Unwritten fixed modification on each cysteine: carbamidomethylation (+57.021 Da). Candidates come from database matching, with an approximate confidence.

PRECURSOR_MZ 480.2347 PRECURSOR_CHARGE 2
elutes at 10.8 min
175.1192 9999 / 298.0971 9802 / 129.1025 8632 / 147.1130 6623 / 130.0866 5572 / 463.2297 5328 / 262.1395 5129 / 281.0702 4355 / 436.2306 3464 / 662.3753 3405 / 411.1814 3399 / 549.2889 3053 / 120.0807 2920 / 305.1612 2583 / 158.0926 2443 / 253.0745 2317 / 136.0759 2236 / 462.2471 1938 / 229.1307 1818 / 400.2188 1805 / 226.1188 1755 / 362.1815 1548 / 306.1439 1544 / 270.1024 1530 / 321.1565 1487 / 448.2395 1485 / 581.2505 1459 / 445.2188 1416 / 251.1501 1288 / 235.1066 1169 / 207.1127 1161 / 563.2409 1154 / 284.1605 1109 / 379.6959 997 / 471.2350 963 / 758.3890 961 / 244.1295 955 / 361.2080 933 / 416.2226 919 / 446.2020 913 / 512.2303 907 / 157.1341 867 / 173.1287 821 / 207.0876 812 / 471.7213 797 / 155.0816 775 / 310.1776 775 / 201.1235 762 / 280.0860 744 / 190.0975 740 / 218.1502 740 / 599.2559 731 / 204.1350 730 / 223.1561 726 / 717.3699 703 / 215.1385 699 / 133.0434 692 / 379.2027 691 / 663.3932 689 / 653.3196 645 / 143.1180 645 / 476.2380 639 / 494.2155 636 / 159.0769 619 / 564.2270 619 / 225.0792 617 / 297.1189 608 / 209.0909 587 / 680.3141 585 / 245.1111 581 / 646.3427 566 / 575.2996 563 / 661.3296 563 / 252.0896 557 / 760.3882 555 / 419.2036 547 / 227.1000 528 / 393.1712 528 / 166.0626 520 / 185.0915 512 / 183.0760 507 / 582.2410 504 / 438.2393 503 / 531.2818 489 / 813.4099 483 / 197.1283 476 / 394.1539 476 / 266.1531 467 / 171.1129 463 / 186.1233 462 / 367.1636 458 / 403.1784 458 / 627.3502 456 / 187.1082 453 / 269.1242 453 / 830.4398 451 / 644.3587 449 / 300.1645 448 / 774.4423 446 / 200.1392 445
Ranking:
#1 CHLTSVDK (prob. 99%)
Molecular formula: C39H66N12O14S
Precursor error: +0.7 ppm
Explained intensity: 42%
Backbone bonds with an ion: 7 of 7
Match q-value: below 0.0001
Order not shown by the fragments: none
Interpreted peaks: 147.1130 [y1]; 262.1395 [y2]; 361.2080 [y3]; 448.2395 [y4]; 549.2889 [y5]; 662.3753 [y6]; 400.2188 [y7²⁺]; 298.0971 [b2]; 411.1814 [b3]; 512.2303 [b4]; 599.2559 [b5]; 129.1025 [y1-H2O]; 130.0866 [y1-NH3]; 244.1295 [y2-H2O]; 245.1111 [y2-NH3]; 531.2818 [y5-H2O]; 644.3587 [y6-H2O]; 280.0860 [b2-H2O]; 393.1712 [b3-H2O]; 494.2155 [b4-H2O]; 581.2505 [b5-H2O]; 680.3141 [b6-H2O]; 133.0434 [a1]; 270.1024 [a2]; 471.2350 [prec-H2O²⁺]; 471.7213 [prec-NH3²⁺]

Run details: Source organism: Moorella thermoacetica ATCC 39073. The sample: strain: ATCC 39073. Protease used: trypsin. Instrument: Orbitrap Fusion Lumos (fragmentation by HCD).